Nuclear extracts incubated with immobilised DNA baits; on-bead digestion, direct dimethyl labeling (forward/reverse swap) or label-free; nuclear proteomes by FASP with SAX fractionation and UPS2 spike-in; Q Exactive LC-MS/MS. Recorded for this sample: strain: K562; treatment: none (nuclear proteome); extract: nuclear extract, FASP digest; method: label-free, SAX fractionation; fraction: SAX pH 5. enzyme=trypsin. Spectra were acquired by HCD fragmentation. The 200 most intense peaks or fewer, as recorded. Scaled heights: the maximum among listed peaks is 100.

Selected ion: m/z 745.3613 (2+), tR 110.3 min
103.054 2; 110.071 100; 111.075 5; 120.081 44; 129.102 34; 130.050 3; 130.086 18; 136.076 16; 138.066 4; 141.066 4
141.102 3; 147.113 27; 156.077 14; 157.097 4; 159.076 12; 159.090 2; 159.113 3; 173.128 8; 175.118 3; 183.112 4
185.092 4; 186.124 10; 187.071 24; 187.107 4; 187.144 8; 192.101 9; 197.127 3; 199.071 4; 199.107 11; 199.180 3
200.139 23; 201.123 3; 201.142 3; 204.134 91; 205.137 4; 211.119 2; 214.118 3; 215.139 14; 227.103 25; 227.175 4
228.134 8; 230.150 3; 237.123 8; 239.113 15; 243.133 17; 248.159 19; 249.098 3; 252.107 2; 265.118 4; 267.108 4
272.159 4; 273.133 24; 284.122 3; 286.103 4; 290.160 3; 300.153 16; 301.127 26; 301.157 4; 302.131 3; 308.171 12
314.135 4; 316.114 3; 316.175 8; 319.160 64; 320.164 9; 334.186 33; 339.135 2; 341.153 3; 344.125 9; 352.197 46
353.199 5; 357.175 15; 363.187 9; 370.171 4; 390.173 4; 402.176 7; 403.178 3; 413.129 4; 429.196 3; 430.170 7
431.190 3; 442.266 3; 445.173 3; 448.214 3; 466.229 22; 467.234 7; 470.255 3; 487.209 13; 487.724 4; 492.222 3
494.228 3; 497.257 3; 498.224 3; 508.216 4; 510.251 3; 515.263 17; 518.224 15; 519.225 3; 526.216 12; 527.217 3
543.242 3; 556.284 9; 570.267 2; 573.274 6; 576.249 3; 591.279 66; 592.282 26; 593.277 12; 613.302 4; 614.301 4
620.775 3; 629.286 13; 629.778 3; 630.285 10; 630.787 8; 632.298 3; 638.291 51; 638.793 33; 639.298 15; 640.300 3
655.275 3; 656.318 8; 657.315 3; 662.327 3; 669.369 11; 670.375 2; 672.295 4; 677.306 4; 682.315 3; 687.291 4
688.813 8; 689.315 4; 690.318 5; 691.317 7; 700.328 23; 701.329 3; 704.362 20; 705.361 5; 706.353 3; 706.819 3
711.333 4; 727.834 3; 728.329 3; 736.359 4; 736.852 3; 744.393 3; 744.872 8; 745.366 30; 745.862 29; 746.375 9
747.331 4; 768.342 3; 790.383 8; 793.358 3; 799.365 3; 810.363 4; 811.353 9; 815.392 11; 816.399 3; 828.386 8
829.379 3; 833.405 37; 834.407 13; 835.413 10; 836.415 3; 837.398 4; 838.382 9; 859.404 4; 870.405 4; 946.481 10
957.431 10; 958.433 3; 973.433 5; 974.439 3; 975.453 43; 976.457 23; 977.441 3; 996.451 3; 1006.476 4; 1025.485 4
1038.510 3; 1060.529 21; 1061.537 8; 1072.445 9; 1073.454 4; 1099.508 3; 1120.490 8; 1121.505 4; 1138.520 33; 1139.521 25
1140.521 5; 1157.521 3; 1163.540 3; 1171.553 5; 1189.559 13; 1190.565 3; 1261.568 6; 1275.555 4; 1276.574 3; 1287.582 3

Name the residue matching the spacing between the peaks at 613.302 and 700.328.
Observed difference: 87.026. Matching residue: serine (S). Residue mass: 87.032.

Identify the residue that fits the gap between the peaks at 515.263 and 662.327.
They sit 147.064 apart, and that matches phenylalanine (F) (residue mass 147.068).

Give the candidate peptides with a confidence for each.
LTHYFQSFFN[Deamidated]GK [secure, 99%]

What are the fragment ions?
| m/z | ion |
|---|---|
| 110.07 | Imm-H |
| 111.08 | Imm-H 13C |
| 120.08 | Imm-F |
| 129.10 | y1-H2O |
| 130.09 | y1-NH3 |
| 136.08 | Imm-Y |
| 147.11 | y1 |
| 186.12 | y2-H2O |
| 187.11 | y2-NH3 |
| 187.14 | a2 |
| 197.13 | b2-H2O |
| 204.13 | y2 |
| 205.14 | y2 13C |
| 211.12 | TH-CO internal |
| 215.14 | b2 |
| 239.11 | TH internal |
| 273.13 | HY-CO internal |
| 301.13 | HY internal |
| 302.13 | HY internal 13C |
| 319.16 | y3 |
| 320.16 | y3 13C |
| 334.19 | b3-H2O |
| 352.20 | b3 |
| 353.20 | b3 13C |
| 402.18 | THY internal |
| 403.18 | THY internal 13C |
| 448.21 | y4-H2O |
| 466.23 | y4 |
| 467.23 | y4 13C |
| 515.26 | b4 |
| 613.30 | y5 |
| 629.29 | y10-H2O++ |
| 629.78 | y10-NH3++ |
| 638.29 | y10++ |
| 638.79 | y10++ 13C |
| 639.30 | y10++ 13C2 |
| 662.33 | b5 |
| 682.32 | y6-H2O |
| 688.81 | y11++ |
| 689.32 | y11++ 13C |
| 700.33 | y6 |
| 701.33 | y6 13C |
| 736.36 | prec-H2O++ |
| 790.38 | b6 |
| 811.35 | y7-NH3 |
| 828.39 | y7 |
| 859.40 | b7-H2O |
| 975.45 | y8 |
| 976.46 | y8 13C |
| 1006.48 | b8-H2O |
| 1138.52 | y9 |
| 1139.52 | y9 13C |
| 1140.52 | y9 13C2 |
| 1171.55 | b9 |
Probably co-isolated: GEIENIELPMDTK, charge 2, m/z 744.87; its peaks: b2 187.07, y2 248.16, b3 300.15, y3 363.19, b4 429.20, y4 494.23, b5 543.24, y5 591.28, y6 704.36, y7 833.41, y9 1060.53